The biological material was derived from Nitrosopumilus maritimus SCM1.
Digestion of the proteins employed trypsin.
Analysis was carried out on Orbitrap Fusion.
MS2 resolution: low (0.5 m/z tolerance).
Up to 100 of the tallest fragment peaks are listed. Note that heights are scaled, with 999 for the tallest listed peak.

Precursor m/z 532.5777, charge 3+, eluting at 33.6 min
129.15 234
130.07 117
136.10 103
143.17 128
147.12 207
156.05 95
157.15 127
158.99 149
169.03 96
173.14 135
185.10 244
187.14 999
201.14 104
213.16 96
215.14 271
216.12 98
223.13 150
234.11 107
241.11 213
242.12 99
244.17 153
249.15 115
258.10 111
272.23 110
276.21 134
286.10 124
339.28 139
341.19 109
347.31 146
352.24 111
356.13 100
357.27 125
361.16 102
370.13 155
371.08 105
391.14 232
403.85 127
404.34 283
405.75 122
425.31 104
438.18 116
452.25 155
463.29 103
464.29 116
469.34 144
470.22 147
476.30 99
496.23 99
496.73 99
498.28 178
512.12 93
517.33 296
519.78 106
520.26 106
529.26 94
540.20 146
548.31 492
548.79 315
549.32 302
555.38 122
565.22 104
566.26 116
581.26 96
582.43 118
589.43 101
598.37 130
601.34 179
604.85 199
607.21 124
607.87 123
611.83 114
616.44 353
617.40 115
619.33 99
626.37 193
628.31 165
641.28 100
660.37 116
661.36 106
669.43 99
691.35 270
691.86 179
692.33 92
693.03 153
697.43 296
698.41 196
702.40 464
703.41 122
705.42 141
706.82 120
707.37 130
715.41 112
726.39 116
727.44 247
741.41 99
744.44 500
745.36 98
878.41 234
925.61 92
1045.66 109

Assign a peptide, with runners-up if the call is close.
{"DVC[+57.0215]DDLYNHFGIK": 0.99}

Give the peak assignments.
- 147.12: y1
- 464.29: y4
- 601.34: y5
- 715.41: y6
- 878.41: y7
- 496.23: y8(2+)
- 691.35: y11(2+)
- 215.14: b2
- 498.28: b8(2+)
- 129.15: y1-H2O
- 187.14: a2
- 136.10: imm. Y